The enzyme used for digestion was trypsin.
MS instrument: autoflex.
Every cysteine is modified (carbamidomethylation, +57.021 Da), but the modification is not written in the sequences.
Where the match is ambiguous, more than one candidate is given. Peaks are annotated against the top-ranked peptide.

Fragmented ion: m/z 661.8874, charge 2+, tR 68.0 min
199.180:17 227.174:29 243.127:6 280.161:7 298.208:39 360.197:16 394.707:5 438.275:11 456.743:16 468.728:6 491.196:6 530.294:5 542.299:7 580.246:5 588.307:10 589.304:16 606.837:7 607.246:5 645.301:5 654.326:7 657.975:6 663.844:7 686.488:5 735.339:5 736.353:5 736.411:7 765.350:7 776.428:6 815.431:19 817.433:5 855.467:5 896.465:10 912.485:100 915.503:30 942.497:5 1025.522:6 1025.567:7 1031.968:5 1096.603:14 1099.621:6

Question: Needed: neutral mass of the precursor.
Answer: Take the m/z, subtract 1.00728, multiply what remains by 2, and you get 1321.760 Da.

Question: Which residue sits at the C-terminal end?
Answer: Arginine, i.e. R.

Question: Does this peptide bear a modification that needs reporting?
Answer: No modification to report.

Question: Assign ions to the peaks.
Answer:
m/z 360.197: y3
m/z 588.307: y5
m/z 815.431: y7
m/z 912.485: y8
m/z 456.743: y8++
m/z 1025.567: y9
m/z 1096.603: y10
m/z 227.174: b2
m/z 298.208: b3
m/z 199.180: a2

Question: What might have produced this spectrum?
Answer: LLALPQVLDANR (0.99)

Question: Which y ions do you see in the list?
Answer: y3, y5, y7, y8, y9 and y10.

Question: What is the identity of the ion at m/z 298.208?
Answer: The peak at m/z 298.208 is b3: the first 3 residues (LLA), charge 1+.

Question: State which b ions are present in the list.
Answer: b2 and b3.